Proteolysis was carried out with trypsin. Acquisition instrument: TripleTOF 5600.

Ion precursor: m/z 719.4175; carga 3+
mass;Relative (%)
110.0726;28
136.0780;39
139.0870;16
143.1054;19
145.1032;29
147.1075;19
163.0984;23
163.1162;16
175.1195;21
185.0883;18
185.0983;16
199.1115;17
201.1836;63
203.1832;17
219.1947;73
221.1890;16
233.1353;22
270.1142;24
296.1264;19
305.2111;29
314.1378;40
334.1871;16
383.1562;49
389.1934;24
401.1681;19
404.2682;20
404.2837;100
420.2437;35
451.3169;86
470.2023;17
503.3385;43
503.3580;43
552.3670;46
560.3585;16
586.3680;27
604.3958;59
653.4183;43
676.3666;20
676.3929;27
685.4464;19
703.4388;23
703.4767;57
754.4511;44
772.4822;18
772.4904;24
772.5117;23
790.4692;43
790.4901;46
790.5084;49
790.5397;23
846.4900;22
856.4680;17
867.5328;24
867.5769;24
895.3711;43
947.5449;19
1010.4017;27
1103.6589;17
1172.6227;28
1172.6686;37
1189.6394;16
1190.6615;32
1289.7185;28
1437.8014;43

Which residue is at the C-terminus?
Lysine (K)

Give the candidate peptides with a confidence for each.
[+304.2054]-VVTVSPTDSVLTTTK[+304.2054] [99%]

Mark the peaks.
404.2837 b1 | 451.3169 y1 | 604.3958 b3 | 703.4767 b4 | 552.3670 y2 | 790.4901 b5 | 754.4511 y4 | 503.3580 b2 | 653.4183 y3 | 1172.6686 b9-H2O | 1190.6615 b9 | 305.2111 tag ion | 1289.7185 b10 | 867.5328 y5 | 772.4904 b5-H2O | 685.4464 b4-H2O | 401.1681 int(SPTD)

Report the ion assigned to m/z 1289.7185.
m/z 1289.7185 represents b10, namely the first 10 residues (VVTVSPTDSV), charge 1+.

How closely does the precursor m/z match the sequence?
Theoretical m/z 719.4260; mass error -11.8 ppm.